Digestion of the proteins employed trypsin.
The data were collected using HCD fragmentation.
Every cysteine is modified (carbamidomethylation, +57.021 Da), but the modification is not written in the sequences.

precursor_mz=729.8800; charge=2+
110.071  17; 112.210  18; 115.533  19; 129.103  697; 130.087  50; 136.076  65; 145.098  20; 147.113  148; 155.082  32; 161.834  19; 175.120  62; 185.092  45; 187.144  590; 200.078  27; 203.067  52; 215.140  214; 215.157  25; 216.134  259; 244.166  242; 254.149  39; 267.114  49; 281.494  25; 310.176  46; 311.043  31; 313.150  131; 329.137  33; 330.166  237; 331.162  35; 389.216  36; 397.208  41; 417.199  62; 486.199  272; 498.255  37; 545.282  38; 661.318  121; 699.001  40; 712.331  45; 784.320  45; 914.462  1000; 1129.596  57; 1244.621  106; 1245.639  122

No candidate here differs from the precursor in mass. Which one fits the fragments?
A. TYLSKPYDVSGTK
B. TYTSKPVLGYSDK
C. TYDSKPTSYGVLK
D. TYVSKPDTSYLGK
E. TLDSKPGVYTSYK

TLDSKPGVYTSYK, listed as E.

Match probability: 0.99
Fragment annotation: 914.462 = y8, 129.103 = y1-H2O, 187.144 = a2, 216.134 = internal-SK, 330.166 = b3, 215.140 = b2, 147.113 = y1, 313.150 = internal-DSK-H2O, 661.318 = y5, 1244.621 = y11, 136.076 = immonium Y, 417.199 = b4, 1129.596 = y10, 203.067 = internal-DS, 130.087 = y1-NH3, 310.176 = y2, 397.208 = y3, 254.149 = internal-PGV, 498.255 = y4, 331.162 = internal-DSK, 155.082 = internal-PG